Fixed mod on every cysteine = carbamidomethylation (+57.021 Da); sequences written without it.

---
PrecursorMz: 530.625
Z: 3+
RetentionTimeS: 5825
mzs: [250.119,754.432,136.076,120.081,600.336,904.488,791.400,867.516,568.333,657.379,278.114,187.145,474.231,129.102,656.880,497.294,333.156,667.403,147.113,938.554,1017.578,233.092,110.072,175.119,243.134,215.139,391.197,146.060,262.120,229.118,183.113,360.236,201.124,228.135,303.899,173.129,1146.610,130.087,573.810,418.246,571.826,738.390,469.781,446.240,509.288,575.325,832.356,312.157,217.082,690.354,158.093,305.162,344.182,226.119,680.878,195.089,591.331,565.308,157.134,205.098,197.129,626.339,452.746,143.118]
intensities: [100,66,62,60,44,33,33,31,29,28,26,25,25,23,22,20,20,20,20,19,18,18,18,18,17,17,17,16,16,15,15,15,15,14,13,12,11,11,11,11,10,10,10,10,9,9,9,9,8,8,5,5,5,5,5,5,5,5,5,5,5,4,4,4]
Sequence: NYLGGFALSVAHGRK (0.99)
PTMs: none | Molecular formula: C72H112N22O19 | Calculated monoisotopic mass: 1588.8474 Da | Backbone bonds with an ion: 11 of 14 | Protein: Tyrosine-protein kinase SYK (SYK, P43405) | Residues: 46-60 | Taxon: Homo sapiens | Observed mass: 1588.853 Da
What each peak is:
110.072 → immonium H
120.081 → immonium F
129.102 → y1-H2O
130.087 → y1-NH3
136.076 → immonium Y
147.113 → y1
173.129 → int LS-CO
183.113 → int LS-H2O
195.089 → int HG
201.124 → int LS
205.098 → int GF
228.135 → int LGG
250.119 → a2
262.120 → int GGF
278.114 → b2
333.156 → int GGFA
360.236 → y3
391.197 → b3
469.781 → y9 2+
497.294 → y4
568.333 → y5
571.826 → y11 2+
591.331 → y12-H2O 2+
600.336 → y12 2+
656.880 → y13 2+
657.379 → y13 2+ 13C
667.403 → y6
754.432 → y7
867.516 → y8
938.554 → y9

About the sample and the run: Organism: Homo sapiens. The sample: material: stimulated saliva; extract: LysC and trypsin digest; method: nano-LC C18 reversed phase, Q Exactive HF, top12 DDA HCD. Protease used: trypsin. The method of fragmentation was HCD.